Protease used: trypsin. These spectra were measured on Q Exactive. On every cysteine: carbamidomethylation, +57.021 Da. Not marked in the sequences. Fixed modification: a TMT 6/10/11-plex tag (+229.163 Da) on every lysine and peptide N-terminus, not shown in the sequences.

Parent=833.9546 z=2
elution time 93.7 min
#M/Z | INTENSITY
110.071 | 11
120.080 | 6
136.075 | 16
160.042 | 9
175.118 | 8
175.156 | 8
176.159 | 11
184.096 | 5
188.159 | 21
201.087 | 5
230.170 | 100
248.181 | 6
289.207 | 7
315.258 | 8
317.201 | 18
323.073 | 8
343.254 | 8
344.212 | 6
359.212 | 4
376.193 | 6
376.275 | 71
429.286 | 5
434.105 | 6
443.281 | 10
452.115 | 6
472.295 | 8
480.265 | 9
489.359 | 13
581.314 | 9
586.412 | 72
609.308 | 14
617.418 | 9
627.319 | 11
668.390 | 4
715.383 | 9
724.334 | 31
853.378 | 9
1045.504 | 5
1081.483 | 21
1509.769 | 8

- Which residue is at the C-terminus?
  Lysine (K).

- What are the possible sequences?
  1. SYEN(+0.98)ELDPLK - firm, 99%

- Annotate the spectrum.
  376.275 is y1 | 489.359 is y2 | 586.412 is y3 | 317.201 is b1 | 480.265 is b2 | 609.308 is b3 | 724.334 is b4 | 853.378 is b5 | 1081.483 is b7 | 289.207 is a1 | 581.314 is a3 | 136.075 is immonium Y | 230.170 is whole tag

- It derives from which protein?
  DNA repair protein RAD50 (RAD50, Q92878), residues 243 to 252.

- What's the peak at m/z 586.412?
  Ion y3 is the peak at m/z 586.412: the last 3 residues (PLK), charge 1+.

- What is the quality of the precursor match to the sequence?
  Calculation gives m/z 833.9506, hence an error of +4.8 ppm.